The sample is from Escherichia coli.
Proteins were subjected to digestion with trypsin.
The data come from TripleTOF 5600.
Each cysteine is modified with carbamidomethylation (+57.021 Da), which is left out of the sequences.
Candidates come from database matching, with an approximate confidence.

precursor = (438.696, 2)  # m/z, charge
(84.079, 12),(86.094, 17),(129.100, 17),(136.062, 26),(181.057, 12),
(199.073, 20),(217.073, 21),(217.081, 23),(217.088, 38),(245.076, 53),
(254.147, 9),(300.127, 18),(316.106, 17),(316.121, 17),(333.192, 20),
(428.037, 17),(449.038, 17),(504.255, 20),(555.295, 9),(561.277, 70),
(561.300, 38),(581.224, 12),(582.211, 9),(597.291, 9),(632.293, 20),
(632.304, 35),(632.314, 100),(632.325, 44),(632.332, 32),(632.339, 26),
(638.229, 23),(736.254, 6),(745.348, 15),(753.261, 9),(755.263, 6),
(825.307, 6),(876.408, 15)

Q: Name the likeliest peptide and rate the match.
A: DEAGGNWK
Est. probability: 99%

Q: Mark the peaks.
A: imm K-NH3 (84.079), a2 (217.081), b2 (245.076), int AGGN (300.127), y2 (333.192), y4 (504.255), y5 (561.277), y6 (632.314)

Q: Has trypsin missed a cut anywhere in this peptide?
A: Zero.

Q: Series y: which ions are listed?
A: y2, y4, y5 and y6.

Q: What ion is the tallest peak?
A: The peak at m/z 632.314 is y6: the last 6 residues (AGGNWK), charge 1+.

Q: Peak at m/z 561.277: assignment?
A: What appears at m/z 561.277 is y5, namely the last 5 residues (GGNWK), charge 1+.